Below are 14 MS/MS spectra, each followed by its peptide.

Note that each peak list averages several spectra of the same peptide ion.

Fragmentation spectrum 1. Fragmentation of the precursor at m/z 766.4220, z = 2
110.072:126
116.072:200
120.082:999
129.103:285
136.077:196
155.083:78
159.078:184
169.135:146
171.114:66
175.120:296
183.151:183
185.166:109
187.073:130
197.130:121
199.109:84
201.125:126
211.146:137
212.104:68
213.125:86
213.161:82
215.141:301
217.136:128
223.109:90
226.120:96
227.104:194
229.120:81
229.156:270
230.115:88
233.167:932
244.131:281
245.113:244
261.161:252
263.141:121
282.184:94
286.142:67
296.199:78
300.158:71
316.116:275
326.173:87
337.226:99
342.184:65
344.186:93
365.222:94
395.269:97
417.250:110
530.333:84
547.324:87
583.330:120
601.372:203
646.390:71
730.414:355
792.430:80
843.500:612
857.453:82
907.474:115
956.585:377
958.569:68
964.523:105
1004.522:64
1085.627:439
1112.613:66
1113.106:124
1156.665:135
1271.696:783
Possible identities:
1. FLN[Deamidated]AEIIEAILER (0.99)
Calculated monoisotopic mass: 1530.8294 Da
Labelled peaks: imm(F) at 120.082, a_2 at 233.167, y_11 at 1271.696, y_7 at 843.500, y_9 at 1085.627, y_8 at 956.585, y_6 at 730.414, y_1 at 175.120, internal-N[Deamidated]AE at 316.116, b_2 at 261.161, y_5 at 601.372, internal-N[Deamidated]A-CO at 159.078, y_10 at 1156.665, internal-N[Deamidated]A at 187.073, internal-LN[Deamidated]-CO at 201.125, y_3 at 417.250, y_4 at 530.333, internal-LN[Deamidated] at 229.120, internal-LN[Deamidated]A at 300.158

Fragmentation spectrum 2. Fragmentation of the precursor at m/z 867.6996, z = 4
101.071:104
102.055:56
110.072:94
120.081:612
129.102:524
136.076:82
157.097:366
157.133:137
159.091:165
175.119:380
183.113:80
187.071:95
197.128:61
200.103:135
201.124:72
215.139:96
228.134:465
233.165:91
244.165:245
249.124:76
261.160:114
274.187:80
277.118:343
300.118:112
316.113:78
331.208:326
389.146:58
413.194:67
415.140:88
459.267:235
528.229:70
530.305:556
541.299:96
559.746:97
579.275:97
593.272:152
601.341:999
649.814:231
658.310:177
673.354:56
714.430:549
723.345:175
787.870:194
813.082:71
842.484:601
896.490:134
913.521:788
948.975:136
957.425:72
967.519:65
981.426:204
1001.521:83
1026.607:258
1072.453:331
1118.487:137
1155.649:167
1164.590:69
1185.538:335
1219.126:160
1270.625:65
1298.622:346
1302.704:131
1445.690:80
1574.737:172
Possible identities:
1. GEEVSRPSDDILFEIAQLAAQGVREVNLLGQN (0.90)
Calculated monoisotopic mass: 3466.7692 Da | Species: Escherichia coli
Labelled peaks: imm(F) at 120.081, b_12 at 1298.622, b_11 at 1185.538, b_10 at 1072.453, b_12++ at 649.814, b_14++ at 787.870, b_6 at 658.310, b_13++ at 723.345, b_14 at 1574.737, b_11++ at 593.272, internal-PSD at 300.118, imm(Q) at 101.071, b_2 at 187.071, internal-PSDD at 415.140, b_13 at 1445.690, b_3 at 316.113, b_9 at 957.425, internal-PSDDI at 528.229, b_8-NH3++ at 413.194, a_12 at 1270.625, imm(E) at 102.055

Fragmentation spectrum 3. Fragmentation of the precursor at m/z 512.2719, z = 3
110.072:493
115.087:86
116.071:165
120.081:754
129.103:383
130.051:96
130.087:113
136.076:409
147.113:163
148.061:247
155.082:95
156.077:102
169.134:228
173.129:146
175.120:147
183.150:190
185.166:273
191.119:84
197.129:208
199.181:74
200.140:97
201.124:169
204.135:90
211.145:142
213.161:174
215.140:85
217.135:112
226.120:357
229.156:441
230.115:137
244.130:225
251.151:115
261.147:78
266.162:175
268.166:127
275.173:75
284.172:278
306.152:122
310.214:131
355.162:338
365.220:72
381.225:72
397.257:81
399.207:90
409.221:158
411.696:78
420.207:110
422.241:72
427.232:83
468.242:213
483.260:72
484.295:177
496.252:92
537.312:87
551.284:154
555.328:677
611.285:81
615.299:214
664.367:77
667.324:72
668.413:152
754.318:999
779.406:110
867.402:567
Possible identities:
1. GDRFYDLISALHK (0.99)
Calculated monoisotopic mass: 1533.7940 Da | Species: Escherichia coli
Labelled peaks: b_6 at 754.318, imm(F) at 120.081, y_5 at 555.328, b_7 at 867.402, imm(H) at 110.072, imm(Y) at 136.076, y_1-H2O at 129.103, y_2 at 284.172, y_2-H2O at 266.162, y_1 at 147.113, internal-SALH at 409.221, y_6 at 668.413, y_1-NH3 at 130.087, b_3-H2O++ at 156.077, y_5-H2O at 537.312, y_3 at 397.257

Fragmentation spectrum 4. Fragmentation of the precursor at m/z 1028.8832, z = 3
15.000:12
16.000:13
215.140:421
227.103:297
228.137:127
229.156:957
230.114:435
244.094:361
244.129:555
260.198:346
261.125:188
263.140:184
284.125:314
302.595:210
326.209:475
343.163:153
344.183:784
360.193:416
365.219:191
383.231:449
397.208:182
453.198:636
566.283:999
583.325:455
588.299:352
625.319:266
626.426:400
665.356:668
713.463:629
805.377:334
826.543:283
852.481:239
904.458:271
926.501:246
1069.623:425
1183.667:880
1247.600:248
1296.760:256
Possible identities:
1. GDAVADYIIDN[Deamidated]VSILDLINGGEISGPIVIK (0.90)
Calculated monoisotopic mass: 3083.6278 Da | Species: Escherichia coli
Labelled peaks: y_12 at 1183.667, y_7 at 713.463, y_11 at 1069.623, y_6 at 626.426, b_3 at 244.094, y_2 at 260.198, b_8 at 805.377, y_8 at 826.543, y_13 at 1296.760, b_4 at 343.163

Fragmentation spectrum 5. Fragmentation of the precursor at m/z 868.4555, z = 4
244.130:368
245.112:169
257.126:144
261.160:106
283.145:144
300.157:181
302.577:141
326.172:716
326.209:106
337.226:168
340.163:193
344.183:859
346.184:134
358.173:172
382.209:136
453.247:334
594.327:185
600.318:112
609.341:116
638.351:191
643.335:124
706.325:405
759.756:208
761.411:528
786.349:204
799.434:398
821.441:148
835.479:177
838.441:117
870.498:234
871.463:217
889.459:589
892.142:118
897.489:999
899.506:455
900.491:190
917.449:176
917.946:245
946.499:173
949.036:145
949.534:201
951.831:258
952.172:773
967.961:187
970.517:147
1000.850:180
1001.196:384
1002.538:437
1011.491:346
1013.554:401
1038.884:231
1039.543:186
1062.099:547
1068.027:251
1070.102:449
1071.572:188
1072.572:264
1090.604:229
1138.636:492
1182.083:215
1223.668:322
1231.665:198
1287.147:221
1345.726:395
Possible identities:
1. GGAATLFYPMWHLEVESLLVLKNNRGVEGNR (0.90)
Calculated monoisotopic mass: 3469.7929 Da | Species: Escherichia coli
Labelled peaks: y_23+++ at 897.489, y_24+++ isotope at 952.172, y_20++ at 1138.636, y_16++ at 899.506, y_19++ at 1070.102, y_18++ at 1013.554, y_23++ at 1345.726, y_25+++ isotope at 1001.196, internal-AAT at 244.130, b_6-H2O at 453.247, y_24+++ at 951.831, y_17++ isotope at 949.534, y_21++ at 1231.665, b_5-H2O at 340.163, y_25+++ at 1000.850, b_5 at 358.173, y_21+++ at 821.441, y_17++ at 949.036, b_4 at 257.126, y_3 at 346.184, b_7-H2O at 600.318

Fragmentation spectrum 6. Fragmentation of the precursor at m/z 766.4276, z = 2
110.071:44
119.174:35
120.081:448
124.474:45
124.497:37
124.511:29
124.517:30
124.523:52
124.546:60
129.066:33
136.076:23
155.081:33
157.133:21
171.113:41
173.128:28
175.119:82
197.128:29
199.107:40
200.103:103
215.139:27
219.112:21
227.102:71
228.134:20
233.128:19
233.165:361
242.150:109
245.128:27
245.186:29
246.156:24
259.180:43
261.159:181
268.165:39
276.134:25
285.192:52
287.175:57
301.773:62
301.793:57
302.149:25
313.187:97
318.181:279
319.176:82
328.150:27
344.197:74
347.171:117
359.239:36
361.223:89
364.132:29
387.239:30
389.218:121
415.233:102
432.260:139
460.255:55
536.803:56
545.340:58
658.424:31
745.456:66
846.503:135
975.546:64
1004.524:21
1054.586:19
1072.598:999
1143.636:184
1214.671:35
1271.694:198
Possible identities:
1. FLGAAPETSLSVLAR (0.99)
Calculated monoisotopic mass: 1530.8406 Da
Labelled peaks: y_10 at 1072.598, imm(F) at 120.081, a_2 at 233.165, b_3 at 318.181, y_13 at 1271.694, y_11 at 1143.636, b_2 at 261.159, a_5 at 432.260, y_8 at 846.503, b_4 at 389.218, internal-LGA at 242.150, internal-GAA at 200.103, internal-LGAA at 313.187, a_4 at 361.223, y_1 at 175.119, internal-PE at 227.102, y_7 at 745.456, y_9 at 975.546, y_5 at 545.340, y_10++ at 536.803, b_5 at 460.255, internal-LG at 171.113, internal-PE-CO at 199.107, y_3 at 359.239, y_12 at 1214.671, internal-GA at 129.066, y_6 at 658.424, internal-PET at 328.150, y_2 at 246.156, y_10-H2O at 1054.586

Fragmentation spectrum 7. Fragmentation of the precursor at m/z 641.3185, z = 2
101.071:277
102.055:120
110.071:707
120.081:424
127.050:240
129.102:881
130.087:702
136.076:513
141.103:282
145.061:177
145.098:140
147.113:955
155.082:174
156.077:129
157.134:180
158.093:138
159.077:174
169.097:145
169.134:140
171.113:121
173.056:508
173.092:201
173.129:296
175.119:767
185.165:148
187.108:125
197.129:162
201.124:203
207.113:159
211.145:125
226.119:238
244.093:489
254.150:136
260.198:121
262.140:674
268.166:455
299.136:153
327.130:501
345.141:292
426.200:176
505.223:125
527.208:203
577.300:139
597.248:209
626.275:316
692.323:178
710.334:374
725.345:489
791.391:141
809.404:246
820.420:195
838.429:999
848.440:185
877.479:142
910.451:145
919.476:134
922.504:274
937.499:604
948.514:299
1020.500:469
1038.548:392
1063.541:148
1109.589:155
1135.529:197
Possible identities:
1. GDATVLVVGADDK, carrying a sodium ion in place of a proton (+21.982 Da) at an undetermined site (0.99)
Species: Escherichia coli
Labelled peaks: y_8 at 838.429, y_1 at 147.113, y_1-H2O at 129.102, y_1-NH3 at 130.087, y_2 at 262.140, y_9 at 937.499, b_2 at 173.056, b_4-H2O at 327.130, b_3 at 244.093, y_7 at 725.345, b_11 at 1020.500, y_10 at 1038.548, y_6 at 626.275, internal-TV-CO at 173.129, b_4 at 345.141, y_5 at 527.208, internal-TV at 201.124, internal-AT at 173.092, b_12 at 1135.529, y_8-H2O at 820.420, a_2 at 145.061, b_5-H2O at 426.200, internal-AT-H2O at 155.082, y_11 at 1109.589, internal-AT-CO at 145.098

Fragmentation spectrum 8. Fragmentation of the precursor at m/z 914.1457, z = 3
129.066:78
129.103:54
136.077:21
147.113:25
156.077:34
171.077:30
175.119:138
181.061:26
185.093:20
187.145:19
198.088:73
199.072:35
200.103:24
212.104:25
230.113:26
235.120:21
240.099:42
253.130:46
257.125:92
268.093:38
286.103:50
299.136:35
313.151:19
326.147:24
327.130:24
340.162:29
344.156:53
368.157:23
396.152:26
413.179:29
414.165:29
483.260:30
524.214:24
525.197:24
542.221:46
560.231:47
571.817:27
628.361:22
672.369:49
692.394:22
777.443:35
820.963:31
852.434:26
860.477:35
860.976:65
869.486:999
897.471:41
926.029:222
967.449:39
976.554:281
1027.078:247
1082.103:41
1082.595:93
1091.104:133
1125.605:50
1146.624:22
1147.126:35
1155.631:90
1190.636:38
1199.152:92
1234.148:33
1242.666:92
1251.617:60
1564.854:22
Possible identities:
1. GAQSSEQTTLPSGLQIGTGVRPVATER (0.99)
Calculated monoisotopic mass: 2739.4151 Da | Species: Escherichia coli
Labelled peaks: y_17++ at 869.486, y_19++ at 976.554, y_20++ at 1027.078, y_18++ at 926.029, y_1 at 175.119, y_21++ at 1091.104, y_21-NH3++ at 1082.595, b_3 at 257.125, y_23++ at 1199.152, y_24++ at 1242.666, y_22++ at 1155.631, b_2 at 129.066, y_17-NH3++ at 860.976, b_4 at 344.156, y_11-NH3 at 1125.605, y_6 at 672.369, b_6 at 560.231, b_6-H2O at 542.221, b_3-NH3 at 240.099, y_21-H2O++ at 1082.103, y_23-NH3++ at 1190.636, y_22-NH3++ at 1147.126, y_17-H2O++ at 860.477, y_15++ at 777.443, y_24-NH3++ at 1234.148, y_16++ at 820.963, internal-PSGLQ at 483.260, b_5-NH3 at 414.165, b_5-H2O at 413.179, y_11++ at 571.817, y_4-NH3++ at 230.113, internal-AQ at 200.103, b_4-NH3 at 327.130, b_4-H2O at 326.147, y_13++ at 692.394, y_22-H2O++ at 1146.624, y_12++ at 628.361, internal-PS at 185.093

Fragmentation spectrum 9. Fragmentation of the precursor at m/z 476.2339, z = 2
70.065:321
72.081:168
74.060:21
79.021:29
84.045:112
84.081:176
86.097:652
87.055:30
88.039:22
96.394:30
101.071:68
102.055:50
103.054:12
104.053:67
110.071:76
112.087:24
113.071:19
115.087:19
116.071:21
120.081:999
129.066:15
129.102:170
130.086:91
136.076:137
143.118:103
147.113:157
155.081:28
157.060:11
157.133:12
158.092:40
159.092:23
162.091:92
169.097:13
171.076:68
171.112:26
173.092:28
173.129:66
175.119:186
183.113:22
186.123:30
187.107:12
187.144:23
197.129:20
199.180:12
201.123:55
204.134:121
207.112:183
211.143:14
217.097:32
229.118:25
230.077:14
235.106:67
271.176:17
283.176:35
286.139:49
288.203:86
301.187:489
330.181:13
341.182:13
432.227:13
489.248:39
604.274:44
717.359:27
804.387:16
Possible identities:
1. FSLDGMPGK (0.99)
Calculated monoisotopic mass: 950.4532 Da
Labelled peaks: imm(F) at 120.081, imm(L/I) at 86.097, y_3 at 301.187, imm(P) at 70.065, a_2 at 207.112, imm(K-NH3) at 84.081, y_1-H2O at 129.102, y_1 at 147.113, y_2 at 204.134, y_1-NH3 at 130.086, imm(M) at 104.053, b_2 at 235.106, internal-SL-CO at 173.129, internal-SL at 201.123, internal-LDG at 286.139, y_6 at 604.274, y_5 at 489.248, y_3-H2O at 283.176, b_2-H2O at 217.097, y_2-H2O at 186.123, internal-PG at 155.081, y_7 at 717.359, internal-LD at 229.118, imm(D) at 88.039, internal-SL-H2O at 183.113, y_8 at 804.387, y_4 at 432.227, b_3-H2O at 330.181, y_2-NH3 at 187.107

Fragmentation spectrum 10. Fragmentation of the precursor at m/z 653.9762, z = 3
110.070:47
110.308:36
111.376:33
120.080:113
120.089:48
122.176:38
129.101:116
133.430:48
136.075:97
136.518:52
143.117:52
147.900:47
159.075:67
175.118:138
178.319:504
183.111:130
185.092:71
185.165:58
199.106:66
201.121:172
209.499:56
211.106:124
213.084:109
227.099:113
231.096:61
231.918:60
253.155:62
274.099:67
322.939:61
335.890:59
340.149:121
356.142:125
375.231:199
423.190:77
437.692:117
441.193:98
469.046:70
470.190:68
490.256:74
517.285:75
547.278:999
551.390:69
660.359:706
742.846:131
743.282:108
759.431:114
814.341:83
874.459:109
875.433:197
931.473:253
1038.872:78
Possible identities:
1. EVETPEENTGDVIGDLSR (0.99)
Calculated monoisotopic mass: 1958.9069 Da | Species: Escherichia coli
Labelled peaks: y_5 at 547.278, y_6 at 660.359, y_9 at 931.473, y_3 at 375.231, a_2 at 201.121, y_1 at 175.118, y_14-NH3++ at 742.846, internal-PEE at 356.142, b_2-H2O at 211.106, b_3-H2O at 340.149, y_7 at 759.431, internal-PE at 227.099, y_8 at 874.459, internal-ET-H2O at 213.084, b_4-H2O at 441.193, b_7 at 814.341, y_4 at 490.256, internal-PEEN at 470.190, internal-TGD at 274.099, internal-TG at 159.075, internal-TP at 199.106, internal-ET at 231.096

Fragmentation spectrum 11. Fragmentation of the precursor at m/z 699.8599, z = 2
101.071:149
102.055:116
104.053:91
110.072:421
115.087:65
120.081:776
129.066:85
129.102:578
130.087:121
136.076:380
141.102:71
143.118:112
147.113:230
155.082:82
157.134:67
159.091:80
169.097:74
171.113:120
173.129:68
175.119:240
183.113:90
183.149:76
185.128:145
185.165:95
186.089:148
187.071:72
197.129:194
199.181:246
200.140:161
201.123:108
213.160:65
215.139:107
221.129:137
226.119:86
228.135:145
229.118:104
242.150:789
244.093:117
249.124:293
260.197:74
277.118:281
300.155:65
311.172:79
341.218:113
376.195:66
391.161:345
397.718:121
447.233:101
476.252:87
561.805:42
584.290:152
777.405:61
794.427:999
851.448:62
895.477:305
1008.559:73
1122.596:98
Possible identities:
1. FENLTPLHANSR (0.99)
Calculated monoisotopic mass: 1397.7052 Da | Species: Escherichia coli
Labelled peaks: y_7 at 794.427, imm(F) at 120.081, imm(H) at 110.072, b_3 at 391.161, y_8 at 895.477, a_2 at 249.124, b_2 at 277.118, y_1 at 175.119, internal-LT-H2O at 197.129, internal-NL-CO at 200.140, y_5 at 584.290, internal-AN at 186.089, internal-NL at 228.135, y_7++ at 397.718, internal-EN at 244.093, imm(E) at 102.055, internal-LT at 215.139, y_4 at 447.233, y_10 at 1122.596, y_9 at 1008.559, y_3 at 376.195, y_7-NH3 at 777.405, y_10++ at 561.805

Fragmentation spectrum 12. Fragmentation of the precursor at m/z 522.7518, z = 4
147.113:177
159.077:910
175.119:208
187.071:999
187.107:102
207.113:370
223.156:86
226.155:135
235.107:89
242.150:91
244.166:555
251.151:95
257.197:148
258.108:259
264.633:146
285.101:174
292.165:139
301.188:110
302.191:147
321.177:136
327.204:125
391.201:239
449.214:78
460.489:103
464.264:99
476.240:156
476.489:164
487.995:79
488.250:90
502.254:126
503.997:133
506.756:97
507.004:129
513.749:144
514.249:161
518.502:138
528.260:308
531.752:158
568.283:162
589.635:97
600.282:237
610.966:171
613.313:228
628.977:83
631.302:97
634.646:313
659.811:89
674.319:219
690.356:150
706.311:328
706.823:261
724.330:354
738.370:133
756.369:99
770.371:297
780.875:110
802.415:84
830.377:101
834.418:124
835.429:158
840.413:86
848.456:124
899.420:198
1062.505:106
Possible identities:
1. GEAYKKPDHYEEIHM[Oxidation]PK (0.99)
Calculated monoisotopic mass: 2086.9782 Da | Species: Escherichia coli
Labelled peaks: b_2 at 187.071, a_2 at 159.077, y_2 at 244.166, internal-AY-CO at 207.113, b_12++ at 724.330, y_11++ at 706.311, y_15+++ at 634.646, y_4 at 528.260, y_11++ isotope at 706.823, b_3 at 258.108, y_3 at 391.201, y_9++ at 600.282, y_11-CH4SO++ at 674.319, y_7 at 899.420, y_1 at 147.113, internal-HM[Oxidation] at 285.101, y_14+++ at 610.966, y_15++++ isotope at 476.489, y_9-CH4SO++ at 568.283, b_9++ isotope at 514.249, y_8++ at 531.752, y_7-CH4SO at 835.429, y_15++++ at 476.240, internal-KK at 257.197, y_4++ at 264.633, b_9++ at 513.749, internal-YK at 292.165, precursor-NH3++++ at 518.502, y_5++ at 321.177, y_2-H2O at 226.155, precursor-CH4SO++++ isotope at 507.004, y_3-CH4SO at 327.204, y_13++ at 834.418, b_13++ at 780.875, y_8 at 1062.505, y_4-CH4SO at 464.264, precursor-CH4SO++++ at 506.756, internal-IH at 251.151, b_11++ at 659.811, internal-AY at 235.107, internal-IH-CO at 223.156, y_13-CH4SO++ at 802.415

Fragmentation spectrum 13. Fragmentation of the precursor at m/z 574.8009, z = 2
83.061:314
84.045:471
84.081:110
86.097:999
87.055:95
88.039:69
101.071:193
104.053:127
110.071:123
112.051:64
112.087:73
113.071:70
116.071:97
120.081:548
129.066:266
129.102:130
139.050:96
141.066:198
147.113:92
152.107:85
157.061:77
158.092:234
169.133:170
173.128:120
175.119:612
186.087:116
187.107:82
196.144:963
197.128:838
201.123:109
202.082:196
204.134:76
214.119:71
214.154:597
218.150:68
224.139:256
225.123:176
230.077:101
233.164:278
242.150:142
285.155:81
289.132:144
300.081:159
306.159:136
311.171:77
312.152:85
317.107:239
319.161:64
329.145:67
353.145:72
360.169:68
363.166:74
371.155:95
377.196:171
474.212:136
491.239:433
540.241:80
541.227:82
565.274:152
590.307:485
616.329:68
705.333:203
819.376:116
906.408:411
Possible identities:
1. FINASPSLN[Deamidated]GK (0.90)
Calculated monoisotopic mass: 1147.5873 Da
Labelled peaks: imm(L/I) at 86.097, imm(F) at 120.081, a_2 at 233.164, y_1-H2O at 129.102, imm(K-NH3) at 84.081, imm(N) at 87.055, y_1 at 147.113, y_2-NH3 at 187.107, y_2 at 204.134, y_6 at 616.329, y_3 at 319.161

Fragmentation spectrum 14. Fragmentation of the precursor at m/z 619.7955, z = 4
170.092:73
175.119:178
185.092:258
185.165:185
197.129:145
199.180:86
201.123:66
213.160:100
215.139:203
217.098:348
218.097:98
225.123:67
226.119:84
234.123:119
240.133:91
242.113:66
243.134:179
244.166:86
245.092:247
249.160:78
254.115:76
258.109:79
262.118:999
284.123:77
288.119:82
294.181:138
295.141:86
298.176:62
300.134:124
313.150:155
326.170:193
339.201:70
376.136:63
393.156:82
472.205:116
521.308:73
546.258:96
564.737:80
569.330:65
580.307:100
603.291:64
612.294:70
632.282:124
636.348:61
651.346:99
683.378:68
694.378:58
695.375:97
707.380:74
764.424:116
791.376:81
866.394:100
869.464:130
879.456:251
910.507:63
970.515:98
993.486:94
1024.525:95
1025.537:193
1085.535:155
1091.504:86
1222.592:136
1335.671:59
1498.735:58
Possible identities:
1. FN[Deamidated]MPSSEAIYLHDTPNHNLFK (0.90)
Calculated monoisotopic mass: 2475.1529 Da | Species: Escherichia coli
Labelled peaks: b_2-H2O at 245.092, y_9 at 1085.535, y_2 at 294.181, y_10 at 1222.592, y_7 at 869.464, y_8 at 970.515, y_17++ at 993.486, y_4 at 521.308, y_10-NH3++ at 603.291, b_3-H2O at 376.136, y_11 at 1335.671, y_12 at 1498.735

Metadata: The origin of the sample is Escherichia coli. Fragmentation used: HCD.